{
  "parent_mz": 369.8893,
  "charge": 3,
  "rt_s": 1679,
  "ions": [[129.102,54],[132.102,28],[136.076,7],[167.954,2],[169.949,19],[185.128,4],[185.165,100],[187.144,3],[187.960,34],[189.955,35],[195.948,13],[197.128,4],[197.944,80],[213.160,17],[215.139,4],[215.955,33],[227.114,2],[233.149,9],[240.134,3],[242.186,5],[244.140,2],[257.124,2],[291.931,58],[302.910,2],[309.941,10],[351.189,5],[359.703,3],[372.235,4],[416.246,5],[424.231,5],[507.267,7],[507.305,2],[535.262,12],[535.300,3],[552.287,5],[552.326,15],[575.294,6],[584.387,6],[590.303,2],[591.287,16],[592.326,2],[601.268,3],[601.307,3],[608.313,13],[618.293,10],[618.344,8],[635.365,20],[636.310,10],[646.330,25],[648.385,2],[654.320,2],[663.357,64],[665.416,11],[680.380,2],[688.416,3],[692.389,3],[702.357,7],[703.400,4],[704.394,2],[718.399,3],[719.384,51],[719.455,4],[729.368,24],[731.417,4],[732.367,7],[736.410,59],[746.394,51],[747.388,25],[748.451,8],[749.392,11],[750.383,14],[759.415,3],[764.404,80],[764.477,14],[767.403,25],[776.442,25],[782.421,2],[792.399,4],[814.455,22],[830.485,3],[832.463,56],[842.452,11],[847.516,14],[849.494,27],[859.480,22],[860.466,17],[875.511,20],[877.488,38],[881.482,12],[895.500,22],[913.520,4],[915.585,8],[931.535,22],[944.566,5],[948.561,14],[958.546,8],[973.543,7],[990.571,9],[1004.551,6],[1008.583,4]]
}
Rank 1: VIKSRYQTL (0.99)
Formula: C50H86N14O14; Cleavages seen: 6 of 8; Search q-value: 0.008; From protein: Spindle and kinetochore-associated protein 2 (SKA2, Q8WVK7); Residues: 52-60; Stretches of unproven order: S4-R5, Y6-Q7
Peak assignments:
y1: 132.102
immonium Y: 136.076
a2: 185.165
b2: 213.160
y2-H2O: 215.139
y2: 233.149
int KSR: 372.235
int SRYQ: 535.262
int KSRY: 535.300
b5: 584.387
y6-H2O: 749.392
y6-NH3: 750.383
y6: 767.403
a7: 847.516
b7: 875.511
y7-H2O: 877.488
y7: 895.500
b8-H2O: 958.546
y8-H2O: 990.571
y8: 1008.583

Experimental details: The sample was obtained from Homo sapiens. The sample: strain: C8166; material: T cell line cells; treatment: uninfected; extract: HLA class I-bound peptides (W6/32 immunoprecipitation). Enzyme field: none; sample not digested. The mass spectrometer used for acquisition was Orbitrap Fusion Lumos.